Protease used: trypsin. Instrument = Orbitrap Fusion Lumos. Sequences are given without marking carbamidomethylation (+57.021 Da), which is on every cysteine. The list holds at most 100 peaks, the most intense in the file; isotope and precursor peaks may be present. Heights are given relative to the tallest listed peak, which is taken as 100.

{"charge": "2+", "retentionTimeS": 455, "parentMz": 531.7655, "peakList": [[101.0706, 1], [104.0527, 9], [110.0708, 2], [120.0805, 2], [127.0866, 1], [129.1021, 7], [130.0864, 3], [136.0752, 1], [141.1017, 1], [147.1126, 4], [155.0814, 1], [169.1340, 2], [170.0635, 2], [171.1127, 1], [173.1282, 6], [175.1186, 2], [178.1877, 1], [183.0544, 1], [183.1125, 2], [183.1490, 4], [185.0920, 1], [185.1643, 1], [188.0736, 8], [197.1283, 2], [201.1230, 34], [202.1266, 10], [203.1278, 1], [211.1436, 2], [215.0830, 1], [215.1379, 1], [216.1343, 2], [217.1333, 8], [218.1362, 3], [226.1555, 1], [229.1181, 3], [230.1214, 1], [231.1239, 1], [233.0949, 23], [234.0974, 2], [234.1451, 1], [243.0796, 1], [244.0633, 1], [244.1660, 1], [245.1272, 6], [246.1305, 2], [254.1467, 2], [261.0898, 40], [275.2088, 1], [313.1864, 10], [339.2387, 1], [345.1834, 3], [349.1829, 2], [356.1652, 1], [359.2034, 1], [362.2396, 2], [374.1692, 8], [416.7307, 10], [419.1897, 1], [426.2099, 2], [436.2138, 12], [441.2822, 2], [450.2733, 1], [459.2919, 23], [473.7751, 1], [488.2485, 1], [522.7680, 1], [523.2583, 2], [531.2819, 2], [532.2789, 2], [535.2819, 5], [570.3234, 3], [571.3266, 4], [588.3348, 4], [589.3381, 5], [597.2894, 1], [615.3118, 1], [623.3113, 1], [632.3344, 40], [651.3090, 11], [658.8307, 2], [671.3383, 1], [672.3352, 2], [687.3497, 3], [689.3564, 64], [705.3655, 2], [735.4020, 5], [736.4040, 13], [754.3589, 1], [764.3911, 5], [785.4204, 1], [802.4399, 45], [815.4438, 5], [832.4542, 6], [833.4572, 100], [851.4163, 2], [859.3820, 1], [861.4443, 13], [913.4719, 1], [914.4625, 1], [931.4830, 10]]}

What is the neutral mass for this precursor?
1061.516 Da, which is the difference m/z − 1.00728 multiplied by 2.

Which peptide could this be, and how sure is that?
{"MEIGPVSSSR": "near certain, 99%"}

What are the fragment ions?
imm(M) 104.0527 | int. GP-CO 127.0866 | int. GP 155.0814 | int. PV-CO 169.1340 | int. IG 171.1127 | y1 175.1186 | int. PV 197.1283 | a2 233.0949 | a2 M+1 234.0974 | b2-H2O 243.0796 | y2-NH3 245.1272 | y2-NH3 M+1 246.1305 | b2 261.0898 | y7 2+ 345.1834 | y3 349.1829 | b3-H2O 356.1652 | b3 374.1692 | y4-NH3 419.1897 | y4 436.2138 | y5 535.2819 | y6-NH3 615.3118 | y6 632.3344 | y7-NH3 672.3352 | y7 689.3564 | y8-NH3 785.4204 | y8 802.4399 | y9-H2O 913.4719 | y9-NH3 914.4625 | y9 931.4830

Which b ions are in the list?
b2 and b3.

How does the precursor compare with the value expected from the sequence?
Referenced to the computed m/z of 531.7660, the error is -1.0 ppm.

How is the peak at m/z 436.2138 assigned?
The ion observed at m/z 436.2138 is y4. It represents the last 4 residues (SSSR), charge 1+.